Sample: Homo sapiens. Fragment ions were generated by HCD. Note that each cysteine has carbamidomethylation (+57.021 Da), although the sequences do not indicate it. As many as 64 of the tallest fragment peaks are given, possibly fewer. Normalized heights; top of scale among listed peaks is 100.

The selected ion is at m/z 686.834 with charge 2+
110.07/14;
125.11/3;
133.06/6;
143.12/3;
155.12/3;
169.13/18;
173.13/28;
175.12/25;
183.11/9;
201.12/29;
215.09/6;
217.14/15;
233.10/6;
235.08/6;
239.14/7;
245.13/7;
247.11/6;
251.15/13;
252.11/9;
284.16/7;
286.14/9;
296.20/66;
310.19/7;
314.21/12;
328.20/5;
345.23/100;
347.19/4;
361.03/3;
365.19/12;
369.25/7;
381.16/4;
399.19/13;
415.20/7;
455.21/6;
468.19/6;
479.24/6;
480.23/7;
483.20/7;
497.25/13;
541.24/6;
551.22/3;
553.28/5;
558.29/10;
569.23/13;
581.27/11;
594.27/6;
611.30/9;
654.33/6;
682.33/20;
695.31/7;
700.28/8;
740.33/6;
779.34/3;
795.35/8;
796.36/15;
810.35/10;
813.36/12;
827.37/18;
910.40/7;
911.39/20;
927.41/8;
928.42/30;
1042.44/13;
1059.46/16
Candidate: LSIMTSENHLNN
Conf.: near certain
Runners-up: none
Calculated monoisotopic mass: 1371.6453 Da | Share of listed intensity explained: 52% | Bond coverage: 9 of 11 | Neutral mass: 1371.653 Da | Stretches of unproven order: L1-S2, H9-L10
Labelled peaks:
- 133.06: y1 +N
- 247.11: y2 +N
- 497.25: y4 +HL
- 611.30: y5 +N
- 740.33: y6 +E
- 827.37: y7 +S
- 928.42: y8 +T
- 1059.46: y9 +M
- 201.12: b2 +LS
- 314.21: b3 +I
- 479.24: y4-H2O
- 480.23: y4-NH3
- 594.27: y5-NH3
- 810.35: y7-NH3
- 910.40: y8-H2O
- 911.39: y8-NH3
- 1042.44: y9-NH3
- 183.11: b2-H2O
- 296.20: b3-H2O
- 173.13: a2
- 215.09: int(MT-H2O)
- 217.14: int(IM-CO)
- 233.10: int(MT)
- 245.13: int(IM)
- 251.15: int(HL)
- 252.11: int(NH)
- 365.19: int(NHL)
- 381.16: int(ENH)
- 468.19: int(SENH)
- 110.07: immonium H